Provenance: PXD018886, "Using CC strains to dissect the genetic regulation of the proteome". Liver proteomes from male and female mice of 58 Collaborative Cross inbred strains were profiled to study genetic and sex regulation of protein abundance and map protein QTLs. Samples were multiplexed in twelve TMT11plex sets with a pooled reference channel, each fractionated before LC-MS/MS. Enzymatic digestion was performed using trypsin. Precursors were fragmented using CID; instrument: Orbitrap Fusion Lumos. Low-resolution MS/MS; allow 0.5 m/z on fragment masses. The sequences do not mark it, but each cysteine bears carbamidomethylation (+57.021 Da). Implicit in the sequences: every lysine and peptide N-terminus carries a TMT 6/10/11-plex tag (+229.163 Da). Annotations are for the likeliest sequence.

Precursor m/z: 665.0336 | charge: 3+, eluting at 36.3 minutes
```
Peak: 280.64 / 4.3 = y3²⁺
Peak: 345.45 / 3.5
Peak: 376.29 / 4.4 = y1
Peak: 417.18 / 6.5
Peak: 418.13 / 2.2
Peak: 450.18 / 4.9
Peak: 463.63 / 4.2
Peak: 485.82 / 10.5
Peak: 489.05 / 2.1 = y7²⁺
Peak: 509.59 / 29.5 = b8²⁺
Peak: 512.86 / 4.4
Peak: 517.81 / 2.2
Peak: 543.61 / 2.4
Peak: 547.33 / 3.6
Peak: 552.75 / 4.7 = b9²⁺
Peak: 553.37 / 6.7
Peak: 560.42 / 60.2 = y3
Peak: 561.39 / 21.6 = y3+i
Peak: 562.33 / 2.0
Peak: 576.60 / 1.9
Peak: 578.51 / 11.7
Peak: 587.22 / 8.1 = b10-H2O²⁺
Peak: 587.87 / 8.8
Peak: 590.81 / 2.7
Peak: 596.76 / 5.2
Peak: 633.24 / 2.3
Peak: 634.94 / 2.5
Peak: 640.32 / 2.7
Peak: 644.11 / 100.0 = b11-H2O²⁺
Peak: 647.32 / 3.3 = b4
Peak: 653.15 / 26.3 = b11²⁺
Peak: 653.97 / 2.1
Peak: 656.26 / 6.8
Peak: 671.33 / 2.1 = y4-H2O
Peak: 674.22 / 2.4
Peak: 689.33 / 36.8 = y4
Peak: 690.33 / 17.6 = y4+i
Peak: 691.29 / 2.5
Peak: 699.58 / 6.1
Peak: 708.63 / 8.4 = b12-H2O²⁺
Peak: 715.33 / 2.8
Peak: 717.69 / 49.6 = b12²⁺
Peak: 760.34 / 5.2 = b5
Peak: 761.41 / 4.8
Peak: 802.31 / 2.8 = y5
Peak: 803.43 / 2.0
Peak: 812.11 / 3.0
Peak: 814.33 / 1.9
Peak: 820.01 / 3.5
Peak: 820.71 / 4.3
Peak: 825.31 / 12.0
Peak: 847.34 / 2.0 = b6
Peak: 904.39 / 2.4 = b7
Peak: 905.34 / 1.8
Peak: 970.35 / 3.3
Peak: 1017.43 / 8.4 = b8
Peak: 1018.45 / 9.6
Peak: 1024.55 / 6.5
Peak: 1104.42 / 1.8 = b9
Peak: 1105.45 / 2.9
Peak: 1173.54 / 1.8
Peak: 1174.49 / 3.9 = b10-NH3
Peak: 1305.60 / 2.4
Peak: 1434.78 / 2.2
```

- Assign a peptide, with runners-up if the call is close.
  SNDTLSGISSIEPSK
Probability: 0.99
Runners-up: none close

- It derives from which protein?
  Mitoguardin 2 (Miga2, Q8BK03), residues 116 to 130; number of other genes with the same peptide: 1.

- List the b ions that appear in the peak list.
  b4, b5, b6, b7, b8, b9, b11 and b12.

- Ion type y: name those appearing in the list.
  y1, y3, y4, y5 and y7.

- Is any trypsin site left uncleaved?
  Missed sites: 0.